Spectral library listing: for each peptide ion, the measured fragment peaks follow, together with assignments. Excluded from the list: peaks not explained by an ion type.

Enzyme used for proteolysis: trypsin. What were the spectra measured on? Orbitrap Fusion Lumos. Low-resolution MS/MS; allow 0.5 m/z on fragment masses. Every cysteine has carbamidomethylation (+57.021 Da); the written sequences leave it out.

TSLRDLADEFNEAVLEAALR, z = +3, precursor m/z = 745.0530
359.28	61	y3
430.33	186	y4
458.29	46	b4
501.36	113	b9²⁺
541.42	53	y5-H2O
543.45	45	y10²⁺
559.38	357	y5
631.94	116	b11²⁺
672.43	999	y6
686.40	78	b6
687.60	147	b12-H2O²⁺
696.49	349	b12²⁺
723.59	150	b13-NH3²⁺
732.04	78	b13²⁺
757.52	203	b7
771.52	718	y7
842.55	579	y8
872.44	325	b8
953.63	62	y9-H2O
971.58	284	y9
983.49	47	b9-H2O
1001.51	681	b9
1085.61	235	y10
1130.65	69	b10-H2O
1148.58	430	b10
1232.75	51	y11
1262.64	207	b11
1391.71	121	b12
1445.77	94	b13-NH3
1462.68	186	b13
1561.77	64	b14
Probability: 99%

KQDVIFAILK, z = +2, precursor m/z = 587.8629
239.17	71	b2-H2O
240.23	111	b2-NH3
257.23	45	b2
260.24	265	y2
372.23	86	b3
373.35	106	y3
401.90	92	b7²⁺
444.40	82	y4
515.08	125	b9²⁺ or y9-H2O²⁺
556.43	53	a5
591.46	260	y5
686.53	69	y6-H2O
704.49	245	y6
731.46	152	b6
785.45	130	b7-NH3
802.48	568	b7
803.54	187	y7
897.54	41	b8-H2O
898.59	105	b8-NH3
915.60	729	b8
918.56	853	y8
1011.71	45	b9-NH3
1028.60	131	b9
1029.63	341	y9-NH3
1046.72	999	y9
Probability: 99%

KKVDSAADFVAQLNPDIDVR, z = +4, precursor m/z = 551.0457
274.24	225	y2
339.29	97	b3-NH3
357.85	289	y6²⁺
408.38	87	b8²⁺
481.83	226	b9²⁺
502.37	185	y4
531.57	321	b10²⁺
617.41	206	y5
687.56	128	b13²⁺
700.45	101	b7
714.39	999	y6
815.47	156	b8
828.50	272	y7
941.51	152	y8
962.54	177	b9
1061.57	89	b10
1132.68	127	b11
Probability: 99%

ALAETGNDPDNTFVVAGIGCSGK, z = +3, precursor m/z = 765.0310
185.17	107	b2
256.19	83	b3
291.27	80	y3
385.29	93	b4
451.26	122	y4
508.32	441	y5
591.48	267	b12-H2O²⁺
600.45	222	b12²⁺
621.36	217	y6
657.39	102	b7
678.39	999	y7
714.36	110	b14-H2O²⁺
723.51	75	b14²⁺
749.41	967	y8
754.44	102	b8-H2O
772.37	279	b8
837.12	78	b17²⁺
848.50	872	y9
929.57	76	y10-H2O
947.55	533	y10
966.49	75	b10-H2O
984.49	111	b10
1094.63	218	y11
1098.55	130	b11
1181.53	465	b12-H2O
1199.58	419	b12
1328.64	170	b13-H2O
1346.64	246	b13
1427.69	75	b14-H2O
1445.71	110	b14
Probability: 99%

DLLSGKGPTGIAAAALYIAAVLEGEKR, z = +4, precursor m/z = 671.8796
201.07	483	a2
229.15	381	b2
401.31	264	a4
489.32	220	y4
543.46	217	y10²⁺ or y16-H2O³⁺
618.47	161	y5 or b14-NH3²⁺
625.05	469	y11²⁺
627.34	185	b14²⁺
643.36	291	a7
654.39	652	b7-NH3
717.18	312	y13²⁺
731.46	441	y6
752.65	418	y14²⁺
782.03	597	y24³⁺
788.10	373	y15²⁺
819.72	600	y25³⁺
823.73	460	y16²⁺
830.51	338	y7
901.48	463	y8
926.58	406	b10
972.57	999	y9
1007.58	148	y20²⁺
1039.58	150	b11
1085.66	470	y10
1248.71	412	y11
Probability: 99%